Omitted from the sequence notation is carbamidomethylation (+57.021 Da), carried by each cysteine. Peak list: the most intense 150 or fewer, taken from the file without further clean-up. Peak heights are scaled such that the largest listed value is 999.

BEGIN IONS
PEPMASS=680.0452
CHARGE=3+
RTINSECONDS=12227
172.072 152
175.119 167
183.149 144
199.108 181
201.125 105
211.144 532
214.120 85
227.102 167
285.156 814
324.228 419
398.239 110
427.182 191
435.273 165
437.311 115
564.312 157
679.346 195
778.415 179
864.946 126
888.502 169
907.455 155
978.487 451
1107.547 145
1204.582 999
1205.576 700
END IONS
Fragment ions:
mz,ion
172.072,b2
175.119,y1
183.149,internal LP-CO
199.108,internal PE-CO
211.144,internal LP
227.102,internal PE
285.156,b3
324.228,internal LLP
398.239,b4
427.182,internal PEAE
435.273,y3
437.311,internal LLPI
564.312,y4
778.415,y6
907.455,y7
978.487,y8
1107.547,y9
1204.582,y10
1205.576,y10 13C
Proposed peptide: NGLLPIILPEAEVDELFR [0.99]
Modified residues: none; Chemical formula: C94H152N22O28; Intensity explained: 90%; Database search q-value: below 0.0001; Protein's organism: Pseudomonas aeruginosa; Neutral mass: 2037.114 Da

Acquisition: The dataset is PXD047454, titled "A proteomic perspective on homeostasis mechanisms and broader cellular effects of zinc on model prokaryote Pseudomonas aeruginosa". Organism of origin: Pseudomonas aeruginosa PAO1. The protease here was trypsin. Instrument used: Q Exactive.